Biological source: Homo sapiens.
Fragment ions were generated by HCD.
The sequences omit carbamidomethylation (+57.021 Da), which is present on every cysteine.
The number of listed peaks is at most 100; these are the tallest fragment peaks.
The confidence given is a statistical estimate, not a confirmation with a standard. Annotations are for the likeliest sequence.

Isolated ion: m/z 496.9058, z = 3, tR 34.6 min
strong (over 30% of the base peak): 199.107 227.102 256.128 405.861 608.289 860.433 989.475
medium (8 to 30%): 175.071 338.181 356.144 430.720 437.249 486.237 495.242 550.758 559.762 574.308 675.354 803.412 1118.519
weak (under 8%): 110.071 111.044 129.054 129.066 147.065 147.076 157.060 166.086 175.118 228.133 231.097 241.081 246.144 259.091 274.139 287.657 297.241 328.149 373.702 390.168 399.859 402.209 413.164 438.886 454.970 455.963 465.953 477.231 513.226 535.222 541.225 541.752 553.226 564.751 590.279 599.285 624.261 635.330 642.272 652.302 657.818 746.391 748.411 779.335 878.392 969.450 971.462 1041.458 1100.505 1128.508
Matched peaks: imm(H) = 110.071 | int. GA = 129.066 | a2 = 147.076 | b2-H2O = 157.060 | b2 = 175.071 | y1 = 175.118 | int. PE-CO = 199.107 | int. PE = 227.102 | int. EE-CO = 231.097 | int. EE-H2O = 241.081 | a3 = 246.144 | b3-H2O = 256.128 | int. EE = 259.091 | b3 = 274.139 | y4++ = 287.657 | y2 = 338.181 | int. PEE = 356.144 | y6++ = 373.702 | y7++ = 402.209 | y11+++ = 405.861 | int. PEEG = 413.164 | y8++ = 430.720 | y3 = 437.249 | y12+++ = 438.886 | y9-H2O++ = 486.237 | y9++ = 495.242 | int. PEEGGA = 541.225 | y10-H2O++ = 550.758 | y10++ = 559.762 | y4 = 574.308 | y11-H2O++ = 599.285 | y11++ = 608.289 | y12++ = 657.818 | y5 = 675.354 | y6 = 746.391 | y7 = 803.412 | y8 = 860.433 | y9-H2O = 971.462 | y9 = 989.475 | y10-H2O = 1100.505 | y10 = 1118.519
Possible identities: {"SSVPEEGGATHVYR": "confident, 99%"}
Modifications: none
Molecular formula: C63H97N19O23
Calculated mass: 1487.7005 Da
Error: -3.3 ppm
Protein match: A-kinase-interacting protein 1 (AKIP1, Q9NQ31)
Location: 105-118
Organism: Homo sapiens
Measured neutral mass: 1487.696 Da
Residues the ladder does not order: none